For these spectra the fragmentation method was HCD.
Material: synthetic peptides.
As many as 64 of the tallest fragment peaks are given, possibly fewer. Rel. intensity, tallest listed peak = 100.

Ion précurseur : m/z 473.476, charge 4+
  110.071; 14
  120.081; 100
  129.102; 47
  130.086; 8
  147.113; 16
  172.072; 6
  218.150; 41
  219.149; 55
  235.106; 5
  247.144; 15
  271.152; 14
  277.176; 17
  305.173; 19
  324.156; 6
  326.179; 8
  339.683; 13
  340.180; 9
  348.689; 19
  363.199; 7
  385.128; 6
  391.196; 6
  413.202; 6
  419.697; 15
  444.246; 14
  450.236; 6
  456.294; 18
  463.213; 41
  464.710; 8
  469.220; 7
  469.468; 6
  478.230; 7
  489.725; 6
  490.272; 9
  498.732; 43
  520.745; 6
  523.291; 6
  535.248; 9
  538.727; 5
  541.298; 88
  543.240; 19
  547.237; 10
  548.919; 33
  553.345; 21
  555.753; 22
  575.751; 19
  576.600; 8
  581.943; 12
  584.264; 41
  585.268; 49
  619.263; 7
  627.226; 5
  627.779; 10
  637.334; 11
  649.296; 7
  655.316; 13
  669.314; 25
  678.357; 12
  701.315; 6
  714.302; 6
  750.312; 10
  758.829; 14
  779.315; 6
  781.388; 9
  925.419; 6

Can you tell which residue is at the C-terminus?
Lysine, i.e. K.

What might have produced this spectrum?
FVKDFSGNASC[+57.0215]HPPEAK, 99%

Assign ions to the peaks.
110.071 is immonium H, 120.081 is immonium F, 129.102 is y1-H2O, 130.086 is y1-NH3, 147.113 is y1, 172.072 is int(GN), 218.150 is y2, 219.149 is a2, 235.106 is int(FS), 247.144 is b2, 271.152 is y5^2+, 324.156 is int(PPE), 339.683 is y6^2+, 385.128 is int(SC[+57.0215]H), 391.196 is b7^2+, 419.697 is y7^2+, 444.246 is y4, 463.213 is y8^2+, 469.220 is p-NH3^4+, 469.468 is p-NH3^4+ isotope, 478.230 is int(KDFS), 489.725 is y9-H2O^2+, 498.732 is y9^2+, 523.291 is y5-H2O, 541.298 is y5, 547.237 is y10-NH3^2+, 548.919 is y15^3+, 555.753 is y10^2+, 575.751 is y11-NH3^2+, 581.943 is y16^3+, 584.264 is y11^2+, 619.263 is y12-NH3^2+, 627.779 is y12^2+, 637.334 is b5, 678.357 is y6, 701.315 is y13^2+, 750.312 is y14-NH3^2+, 758.829 is y14^2+, 781.388 is b7, 925.419 is y8

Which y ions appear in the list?
y1, y2, y4, y5, y6, y7, y8, y9, y10, y11, y12, y13, y14, y15 and y16.